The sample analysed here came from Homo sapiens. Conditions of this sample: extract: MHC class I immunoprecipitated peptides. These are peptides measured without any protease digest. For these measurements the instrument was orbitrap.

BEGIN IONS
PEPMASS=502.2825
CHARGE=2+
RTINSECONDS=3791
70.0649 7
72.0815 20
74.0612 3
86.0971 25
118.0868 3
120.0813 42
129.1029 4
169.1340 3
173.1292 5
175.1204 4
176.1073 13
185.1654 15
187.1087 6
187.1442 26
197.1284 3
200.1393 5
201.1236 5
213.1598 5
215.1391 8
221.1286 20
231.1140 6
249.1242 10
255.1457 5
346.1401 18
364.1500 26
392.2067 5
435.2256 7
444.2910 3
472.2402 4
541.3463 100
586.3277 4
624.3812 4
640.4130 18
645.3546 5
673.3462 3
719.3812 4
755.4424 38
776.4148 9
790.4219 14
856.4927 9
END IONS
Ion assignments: y1 (175.1204), y4 (444.2910), y5 (541.3463), y6 (640.4130), y7 (755.4424), y8 (856.4927), b2 (249.1242), b3 (364.1500), b2-H2O (231.1140), b3-H2O (346.1401), a2 (221.1286), VP-CO internal (169.1340), VI-CO internal (185.1654), VP internal (197.1284), VI internal (213.1598), Imm-P (70.0649), Imm-V (72.0815), Imm-T (74.0612), Imm-L/I (86.0971), Imm-F (120.0813)
Sequence: FTDVPVIGR - secure
Matched intensity: 73%
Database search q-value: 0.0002
Taxon: Homo sapiens